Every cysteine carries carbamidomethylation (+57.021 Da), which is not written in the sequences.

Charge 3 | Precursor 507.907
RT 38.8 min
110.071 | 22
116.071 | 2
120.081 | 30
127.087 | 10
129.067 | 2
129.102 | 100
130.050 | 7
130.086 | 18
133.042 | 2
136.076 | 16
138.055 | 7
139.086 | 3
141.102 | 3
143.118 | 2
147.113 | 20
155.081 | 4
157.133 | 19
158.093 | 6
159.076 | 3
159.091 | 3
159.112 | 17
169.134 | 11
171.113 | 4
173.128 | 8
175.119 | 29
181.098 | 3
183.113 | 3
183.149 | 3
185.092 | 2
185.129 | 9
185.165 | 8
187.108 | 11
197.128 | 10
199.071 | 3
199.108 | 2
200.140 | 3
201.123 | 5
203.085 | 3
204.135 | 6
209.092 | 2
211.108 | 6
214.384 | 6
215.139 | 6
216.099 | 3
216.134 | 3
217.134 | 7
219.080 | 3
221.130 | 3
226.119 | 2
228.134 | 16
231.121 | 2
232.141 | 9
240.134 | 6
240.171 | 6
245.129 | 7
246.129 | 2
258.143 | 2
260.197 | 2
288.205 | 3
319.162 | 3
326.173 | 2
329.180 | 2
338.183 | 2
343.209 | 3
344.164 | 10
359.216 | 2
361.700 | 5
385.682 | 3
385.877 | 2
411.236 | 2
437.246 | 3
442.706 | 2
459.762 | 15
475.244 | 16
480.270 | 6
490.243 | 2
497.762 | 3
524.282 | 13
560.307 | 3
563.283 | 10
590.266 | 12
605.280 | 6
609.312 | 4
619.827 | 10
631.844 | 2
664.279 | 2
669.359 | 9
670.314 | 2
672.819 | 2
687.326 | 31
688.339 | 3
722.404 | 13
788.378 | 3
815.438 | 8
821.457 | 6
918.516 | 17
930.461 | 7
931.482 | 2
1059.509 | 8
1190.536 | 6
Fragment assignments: 175.119 -> y1 +R; 338.183 -> y2 +Y; 437.246 -> y3 +V; 524.282 -> y4 +S; 815.438 -> y6 +KY; 930.461 -> y7 +D; 1059.509 -> y8 +E; 1190.536 -> y9 +M; 185.129 -> b2 +LA; 158.093 -> y1-17; 670.314 -> y5-17; 157.133 -> a2; 136.076 -> Imm-Y
Peptide: LAM[Oxidation]MEDKYSVYR
Match confidence: favoured, 75%
Next best: LAMM[Oxidation]EDKYSVYR (outside chance, 25%)
The site of the modification is ambiguous.

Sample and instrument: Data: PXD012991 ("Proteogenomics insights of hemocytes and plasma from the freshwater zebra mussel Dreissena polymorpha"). Species: Dreissena polymorpha. Digestion protease: trypsin. Instrument for these spectra: Q Exactive.